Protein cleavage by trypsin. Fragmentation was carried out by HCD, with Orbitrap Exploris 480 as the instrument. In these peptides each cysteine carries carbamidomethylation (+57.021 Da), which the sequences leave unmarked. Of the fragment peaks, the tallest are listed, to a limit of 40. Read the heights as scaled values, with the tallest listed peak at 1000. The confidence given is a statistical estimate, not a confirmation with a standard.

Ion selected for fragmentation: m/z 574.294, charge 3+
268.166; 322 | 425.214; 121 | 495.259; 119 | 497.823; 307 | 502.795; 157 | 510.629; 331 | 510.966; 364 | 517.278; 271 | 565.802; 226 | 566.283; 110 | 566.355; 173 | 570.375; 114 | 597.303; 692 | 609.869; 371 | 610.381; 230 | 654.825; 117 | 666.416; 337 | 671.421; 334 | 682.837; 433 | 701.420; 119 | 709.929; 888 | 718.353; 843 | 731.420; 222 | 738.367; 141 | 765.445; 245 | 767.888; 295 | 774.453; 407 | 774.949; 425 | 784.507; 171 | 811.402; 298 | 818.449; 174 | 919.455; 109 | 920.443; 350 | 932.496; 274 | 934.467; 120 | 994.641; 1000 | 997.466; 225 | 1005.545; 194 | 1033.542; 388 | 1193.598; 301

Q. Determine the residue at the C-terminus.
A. Lysine [K].

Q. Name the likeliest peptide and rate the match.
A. VSVAGNPVCVKDSNFK (very strong, 99%)

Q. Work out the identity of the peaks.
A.
b3-H2O+ 268.166
y4+ 495.259
y10++ 597.303
y12++ 682.837
y13++ 718.353
y14++ 767.888
y15++ 811.402
y8+ 997.466
y10+ 1193.598